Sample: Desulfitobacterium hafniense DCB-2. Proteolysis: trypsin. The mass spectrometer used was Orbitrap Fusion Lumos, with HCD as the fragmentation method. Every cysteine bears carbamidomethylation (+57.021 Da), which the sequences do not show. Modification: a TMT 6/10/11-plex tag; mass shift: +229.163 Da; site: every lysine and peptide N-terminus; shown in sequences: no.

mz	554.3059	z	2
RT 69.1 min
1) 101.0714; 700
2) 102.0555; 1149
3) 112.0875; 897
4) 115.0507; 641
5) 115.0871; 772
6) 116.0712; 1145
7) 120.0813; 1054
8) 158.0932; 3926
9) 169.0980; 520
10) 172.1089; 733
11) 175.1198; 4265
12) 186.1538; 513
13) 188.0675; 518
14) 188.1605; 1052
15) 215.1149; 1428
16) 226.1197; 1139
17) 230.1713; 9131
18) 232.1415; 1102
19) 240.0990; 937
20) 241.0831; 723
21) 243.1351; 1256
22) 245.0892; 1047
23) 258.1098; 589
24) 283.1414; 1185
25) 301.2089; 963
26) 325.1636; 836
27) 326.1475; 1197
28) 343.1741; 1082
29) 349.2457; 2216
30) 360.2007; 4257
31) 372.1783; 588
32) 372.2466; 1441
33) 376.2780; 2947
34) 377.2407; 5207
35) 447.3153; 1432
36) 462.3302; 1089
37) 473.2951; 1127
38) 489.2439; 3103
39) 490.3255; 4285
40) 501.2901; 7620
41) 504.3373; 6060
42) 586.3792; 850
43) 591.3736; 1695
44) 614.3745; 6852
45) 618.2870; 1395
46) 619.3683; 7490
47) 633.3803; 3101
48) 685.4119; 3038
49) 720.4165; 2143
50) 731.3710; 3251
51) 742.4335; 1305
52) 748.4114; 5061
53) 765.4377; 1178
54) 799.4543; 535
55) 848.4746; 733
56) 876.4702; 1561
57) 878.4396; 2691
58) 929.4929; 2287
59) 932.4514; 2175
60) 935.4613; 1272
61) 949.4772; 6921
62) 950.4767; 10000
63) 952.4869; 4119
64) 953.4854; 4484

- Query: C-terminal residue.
  That is arginine (R).

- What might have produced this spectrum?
  FLEEQGR [firm, 99%]

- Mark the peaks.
  101.07 [imm. Q], 102.06 [imm. E], 112.09 [imm. R-NH3], 120.08 [imm. F], 158.09 [y(1)-NH3], 175.12 [y(1)], 215.11 [y(2)-NH3], 230.17 [whole tag], 232.14 [y(2)], 343.17 [y(3)-NH3], 349.25 [a(1)], 360.20 [y(3)], 372.18 [int(LEE)], 377.24 [b(1)], 462.33 [a(2)], 489.24 [y(4)], 490.33 [b(2)], 591.37 [a(3)], 618.29 [y(5)], 619.37 [b(3)], 720.42 [a(4)], 731.37 [y(6)], 748.41 [b(4)], 848.47 [a(5)], 876.47 [b(5)]

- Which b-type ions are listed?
  b1, b2, b3, b4 and b5.

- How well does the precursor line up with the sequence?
  Computed m/z 554.3034, giving +4.5 ppm error.

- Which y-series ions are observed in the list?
  y1, y2, y3, y4, y5 and y6.